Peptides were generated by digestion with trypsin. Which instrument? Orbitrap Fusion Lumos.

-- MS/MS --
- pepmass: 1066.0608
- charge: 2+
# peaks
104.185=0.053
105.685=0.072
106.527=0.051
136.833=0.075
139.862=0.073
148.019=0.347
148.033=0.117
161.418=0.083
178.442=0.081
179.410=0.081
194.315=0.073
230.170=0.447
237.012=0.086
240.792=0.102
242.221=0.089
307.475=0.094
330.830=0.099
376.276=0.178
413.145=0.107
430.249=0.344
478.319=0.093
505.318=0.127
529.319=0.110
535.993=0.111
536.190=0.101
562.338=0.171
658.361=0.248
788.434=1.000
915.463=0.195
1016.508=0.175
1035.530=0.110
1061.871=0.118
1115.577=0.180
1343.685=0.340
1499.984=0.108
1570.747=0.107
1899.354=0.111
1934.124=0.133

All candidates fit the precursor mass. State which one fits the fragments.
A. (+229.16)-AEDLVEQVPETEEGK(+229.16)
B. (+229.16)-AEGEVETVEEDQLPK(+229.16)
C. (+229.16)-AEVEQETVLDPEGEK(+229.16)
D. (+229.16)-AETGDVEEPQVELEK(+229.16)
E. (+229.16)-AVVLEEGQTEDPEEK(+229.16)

Option C. Match counts for b and y ions: 4 for A, 2 for B, 11 for C, 3 for D and 2 for E.

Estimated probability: 99%
Interpreted peaks:
intact tag: 230.170
y1: 376.276
b2: 430.249
y2: 505.318
b3: 529.319
y3: 562.338
b4: 658.361
y5: 788.434
b6: 915.463
b7: 1016.508
b8: 1115.577
b10: 1343.685